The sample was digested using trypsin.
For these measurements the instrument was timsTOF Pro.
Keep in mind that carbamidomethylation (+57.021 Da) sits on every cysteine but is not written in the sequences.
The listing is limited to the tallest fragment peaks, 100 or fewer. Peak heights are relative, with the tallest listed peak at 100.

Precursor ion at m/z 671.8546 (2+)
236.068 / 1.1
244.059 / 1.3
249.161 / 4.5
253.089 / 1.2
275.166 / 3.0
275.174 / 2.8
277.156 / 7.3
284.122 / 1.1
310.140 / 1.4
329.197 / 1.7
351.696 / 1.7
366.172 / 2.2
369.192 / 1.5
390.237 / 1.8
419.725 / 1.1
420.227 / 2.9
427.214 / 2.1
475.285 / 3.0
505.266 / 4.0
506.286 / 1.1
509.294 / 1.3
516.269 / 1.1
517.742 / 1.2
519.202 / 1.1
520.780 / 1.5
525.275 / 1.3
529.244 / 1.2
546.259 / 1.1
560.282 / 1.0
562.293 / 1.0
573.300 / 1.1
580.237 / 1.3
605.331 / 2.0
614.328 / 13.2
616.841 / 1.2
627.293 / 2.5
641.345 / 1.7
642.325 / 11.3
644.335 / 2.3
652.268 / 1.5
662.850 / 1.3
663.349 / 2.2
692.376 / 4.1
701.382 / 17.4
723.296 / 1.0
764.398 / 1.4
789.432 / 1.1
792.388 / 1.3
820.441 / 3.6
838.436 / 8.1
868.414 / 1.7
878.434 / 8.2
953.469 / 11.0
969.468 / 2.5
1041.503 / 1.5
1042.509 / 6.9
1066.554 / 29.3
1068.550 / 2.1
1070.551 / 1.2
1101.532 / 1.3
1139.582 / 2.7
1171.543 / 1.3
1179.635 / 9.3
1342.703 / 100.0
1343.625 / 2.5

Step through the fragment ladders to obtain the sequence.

Precursor neutral mass is 1341.695 Da (m/z 671.8546, charge state 2+).

Reading the y ions from the C-terminus, with water plus a proton (19.018) as the start:
y 275.174: +256.156 = a gap that fits K + Q (order open)
y 475.285: +200.111 = a gap that fits L/I + S, or T + V (order open)
y 701.382: +226.097 = a gap that fits E + P (order open)
y 838.436: +137.054 = H
y 953.469: +115.033 = D
y 1066.554: +113.085 = L/I
y 1179.635: +113.081 = L/I
Final y -> MH+: 163.07 = Y

Here is the b series, read from the N-terminus and starting from a proton (1.007):
b2 277.156: +276.149 = a gap that fits L/I + Y (order open)
b3 390.237: +113.081 = L/I
b4 505.266: +115.029 = D
b5 642.325: +137.059 = H
b7 868.414: +226.089 = a gap that fits E + P (order open)
b8 969.468: +101.054 = T
b9 1068.550: +99.082 = V
b10 1139.582: +71.032 = A
Interval from the last b ion to the full peptide (MH+ less H2O): 185.11 = a gap that fits G + K (order open)

Putting the steps together: YLLDH[226.089]TVA[185.11]. This is not a full sequence. Mass does not tell L from I, so L stands for either.

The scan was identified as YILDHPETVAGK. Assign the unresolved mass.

PE weighs 226.095, for the gap of 226.089.
GK weighs 185.116, for the gap of 185.11.
Peptide mass: 1341.693 Da (calculated).

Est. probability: 0.99
Peak assignments:
1342.703	parent
1066.554	y10
701.382	y7
614.328	a5
642.325	b5
953.469	y9
1179.635	y11
838.436	y8
277.156	b2
249.161	a2
505.266	b4
820.441	y8-18
475.285	y5
275.174	y3
1139.582	b10
969.468	b8
663.349	parent-17^2
1068.550	b9
390.237	b3
868.414	b7
525.275	y10-17^2
662.850	parent-18^2
419.725	y8^2